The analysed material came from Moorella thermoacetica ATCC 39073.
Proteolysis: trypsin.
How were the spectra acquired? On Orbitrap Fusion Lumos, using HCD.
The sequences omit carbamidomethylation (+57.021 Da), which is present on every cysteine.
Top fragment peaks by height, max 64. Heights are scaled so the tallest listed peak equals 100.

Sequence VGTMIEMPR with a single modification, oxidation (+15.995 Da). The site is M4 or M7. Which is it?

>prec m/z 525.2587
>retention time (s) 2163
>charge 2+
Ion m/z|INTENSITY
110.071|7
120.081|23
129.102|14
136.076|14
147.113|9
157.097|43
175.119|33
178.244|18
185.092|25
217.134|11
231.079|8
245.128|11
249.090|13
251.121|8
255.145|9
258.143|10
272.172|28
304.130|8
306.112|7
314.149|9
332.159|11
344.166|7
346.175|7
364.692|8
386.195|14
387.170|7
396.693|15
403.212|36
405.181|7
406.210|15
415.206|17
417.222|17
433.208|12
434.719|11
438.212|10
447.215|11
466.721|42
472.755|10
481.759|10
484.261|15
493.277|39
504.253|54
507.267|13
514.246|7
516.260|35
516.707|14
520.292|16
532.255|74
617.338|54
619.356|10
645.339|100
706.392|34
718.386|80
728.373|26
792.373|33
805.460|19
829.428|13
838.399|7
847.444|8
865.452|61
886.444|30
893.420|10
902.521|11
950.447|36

The location is M4: VGTM[Oxidation]IEMPR. The ions y3 at 403.212, y4 at 532.255 and y5 at 645.339 fit M4 and not M7.

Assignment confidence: firm, 99%
Assigned peaks: y1 at 175.119 | y2 at 272.172 | y3 at 403.212 | y4 at 532.255 | y5 at 645.339 | y6 at 792.373 | y6²⁺ at 396.693 | y7 at 893.420 | y7²⁺ at 447.215 | y8 at 950.447 | b2 at 157.097 | b3 at 258.143 | b4 at 405.181 | y2-NH3 at 255.145 | y4-H2O at 514.246 | y6-CH4SO at 728.373 | y6-CH4SO²⁺ at 364.692 | y7-CH4SO at 829.428 | y7-H2O²⁺ at 438.212 | y8-CH4SO at 886.444 | y8-H2O²⁺ at 466.721 | b4-H2O at 387.170 | a2 at 129.102 | p-H2O²⁺ at 516.260 | internal TM[Oxidation]-H2O at 231.079 | internal TM[Oxidation] at 249.090 | internal GTM[Oxidation] at 306.112
Looks chimeric with: SPFTLSGGQR (2+), giving b2 at 185.092 | b3 at 332.159 | y4 at 417.222 | b4 at 433.208 | y5 at 504.253 | y6 at 617.338 | y7 at 718.386 | y8 at 865.452